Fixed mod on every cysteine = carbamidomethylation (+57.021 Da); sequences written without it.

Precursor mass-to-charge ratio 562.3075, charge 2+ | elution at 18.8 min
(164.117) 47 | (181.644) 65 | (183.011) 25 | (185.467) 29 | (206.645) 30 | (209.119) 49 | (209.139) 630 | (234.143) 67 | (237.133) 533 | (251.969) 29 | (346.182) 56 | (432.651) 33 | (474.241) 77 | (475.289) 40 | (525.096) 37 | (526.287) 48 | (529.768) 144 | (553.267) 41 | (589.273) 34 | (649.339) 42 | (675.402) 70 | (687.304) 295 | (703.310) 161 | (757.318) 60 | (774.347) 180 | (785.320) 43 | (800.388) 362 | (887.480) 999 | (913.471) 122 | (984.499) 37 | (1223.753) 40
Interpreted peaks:
m/z 209.139: a2
m/z 234.143: y2
m/z 237.133: b2
m/z 475.289: y4
m/z 526.287: int(PDSLL)
m/z 649.339: b6
m/z 675.402: y6
m/z 887.480: y8
Rank 1: HVPDSLLQSK - 0.90
Modified residues: none | Molecular formula: C49H82N14O16 | Calculated mass: 1122.6033 Da | Mass error: -2.6 ppm | Organism: Saccharomyces cerevisiae | Precursor neutral mass: 1122.600 Da

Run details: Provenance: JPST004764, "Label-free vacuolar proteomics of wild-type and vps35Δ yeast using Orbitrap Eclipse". Sample origin: Saccharomyces cerevisiae. Experimental condition: strain: BY4741; material: isolated vacuoles; genotype: vps35 deletion; time: stationary phase. For digestion, trypsin was used. The measurements used Orbitrap Eclipse as the mass spectrometer and HCD for fragmentation.